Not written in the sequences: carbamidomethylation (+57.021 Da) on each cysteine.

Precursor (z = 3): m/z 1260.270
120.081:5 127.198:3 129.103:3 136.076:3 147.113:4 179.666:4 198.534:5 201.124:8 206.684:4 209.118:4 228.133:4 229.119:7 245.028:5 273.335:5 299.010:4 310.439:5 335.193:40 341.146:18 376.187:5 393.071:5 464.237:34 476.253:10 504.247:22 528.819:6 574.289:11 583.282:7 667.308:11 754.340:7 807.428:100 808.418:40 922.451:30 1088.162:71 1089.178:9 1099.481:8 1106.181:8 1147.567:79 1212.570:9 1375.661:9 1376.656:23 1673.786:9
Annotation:
147.113  y1
335.193  y3
464.237  y4
807.428  y7
922.451  y8
1147.567  y10
574.289  y10(2+)
1375.661  y12
1673.786  y31(2+)
229.119  b2
376.187  b3
504.247  b5
667.308  b6
754.340  b7
1099.481  b10
1212.570  b11
129.103  y1-H2O
201.124  a2
476.253  a5
228.133  internal NI
341.146  internal PQD
120.081  Imm-F
136.076  Imm-Y
Putative peptide: DIFGAYSMDVITGTSFGVNIDSLNNPQDPFVESTK
Match confidence: 90%
Modifications: none | Theoretical neutral mass: 3777.7720 Da | Protein match: Cytochrome P450 3A5 (CYP3A5, P20815) | Taxon: Homo sapiens | Order not shown by the fragments: D1-I2, M8-V10, T12-L23, P26-Q27, P29-V31, S33-T34

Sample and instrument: Sample: Homo sapiens. The sample was digested using trypsin. Method used for fragmentation: HCD.